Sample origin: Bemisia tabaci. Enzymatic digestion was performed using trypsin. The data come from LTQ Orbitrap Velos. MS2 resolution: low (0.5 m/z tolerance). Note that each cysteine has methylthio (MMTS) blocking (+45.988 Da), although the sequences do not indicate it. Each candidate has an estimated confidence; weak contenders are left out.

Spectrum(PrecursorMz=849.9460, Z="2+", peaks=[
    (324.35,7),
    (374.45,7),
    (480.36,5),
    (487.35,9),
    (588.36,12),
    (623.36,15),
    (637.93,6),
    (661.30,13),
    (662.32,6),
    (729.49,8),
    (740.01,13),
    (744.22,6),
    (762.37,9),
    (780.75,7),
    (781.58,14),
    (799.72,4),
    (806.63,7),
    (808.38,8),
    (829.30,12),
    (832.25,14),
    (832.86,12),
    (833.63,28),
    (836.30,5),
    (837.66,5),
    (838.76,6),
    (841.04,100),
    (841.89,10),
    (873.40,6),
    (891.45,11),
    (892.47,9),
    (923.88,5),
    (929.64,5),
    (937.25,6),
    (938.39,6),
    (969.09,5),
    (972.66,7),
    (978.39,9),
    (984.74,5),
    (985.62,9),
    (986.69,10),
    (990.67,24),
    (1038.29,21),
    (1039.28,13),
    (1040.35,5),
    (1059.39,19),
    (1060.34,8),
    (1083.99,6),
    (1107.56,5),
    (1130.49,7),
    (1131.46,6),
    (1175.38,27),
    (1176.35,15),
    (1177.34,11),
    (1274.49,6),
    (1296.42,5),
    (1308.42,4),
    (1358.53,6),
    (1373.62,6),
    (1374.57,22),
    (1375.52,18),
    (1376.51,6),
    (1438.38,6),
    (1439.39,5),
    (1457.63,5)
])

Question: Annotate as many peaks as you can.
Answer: 374.45: y3 +INK, 487.35: y4 +I, 873.40: y8, 1059.39: y10 +GE, 1130.49: y11 +A, 1457.63: y14 +VNN, 729.49: y14²⁺, 985.62: y9-NH3, 324.35: b3-NH3, 623.36: b6-NH3, 808.38: b8-H2O, 841.04: parent-H2O²⁺, 1060.34: y10 13C, 1131.46: y11 13C

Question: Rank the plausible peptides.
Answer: QIVNNAGEEASVIINK - good

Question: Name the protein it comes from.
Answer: Chaperonin GroEL (A0A7S5LJV6), residues 453 to 468.

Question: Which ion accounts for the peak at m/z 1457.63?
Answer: m/z 1457.63: y14, the last 14 residues (VNNAGEEASVIINK), charge 1+.